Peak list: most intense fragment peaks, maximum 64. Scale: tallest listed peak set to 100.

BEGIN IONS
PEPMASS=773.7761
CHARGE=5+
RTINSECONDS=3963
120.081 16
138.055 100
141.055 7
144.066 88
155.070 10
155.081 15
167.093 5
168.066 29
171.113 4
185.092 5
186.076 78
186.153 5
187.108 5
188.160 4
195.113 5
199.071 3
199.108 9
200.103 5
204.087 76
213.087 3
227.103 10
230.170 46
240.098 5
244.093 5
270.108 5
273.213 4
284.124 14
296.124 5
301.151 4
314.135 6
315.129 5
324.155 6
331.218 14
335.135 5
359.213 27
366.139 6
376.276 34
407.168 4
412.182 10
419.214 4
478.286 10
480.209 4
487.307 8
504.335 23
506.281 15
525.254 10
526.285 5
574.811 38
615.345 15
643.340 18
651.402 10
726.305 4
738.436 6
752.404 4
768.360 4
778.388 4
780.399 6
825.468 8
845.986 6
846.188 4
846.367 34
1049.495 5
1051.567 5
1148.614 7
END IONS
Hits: {"[TMT6plex]-EFHHGPDPTDTAPGEQAQDVASSPPESSFQK[TMT6plex]L": "tentative, 55%"}
Interpreted peaks:
cleaved tag	230.17
b1	359.21
b3	643.34
F immonium	120.08
b2	506.28
a3	615.35
a1	331.22
b7++	525.25
a2	478.29
b4	780.40
b7	1049.50
a4	752.40
b5++	419.21

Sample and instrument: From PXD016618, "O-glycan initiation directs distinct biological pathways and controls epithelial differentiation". Sample origin: Homo sapiens. Conditions of this sample: run type: fraction series; strain: HaCaT; material: keratinocyte cell line; extract: Jacalin lectin enriched desialylated O-glycopeptides; method: TMT10plex, Orbitrap Fusion, HCD/ETD; mixed conditions: wild type, GALNT1 knockout, GALNT2 knockout, GALNT3 knockout (three clones each); fraction: high pH fraction 3. Proteins were cut into peptides with trypsin.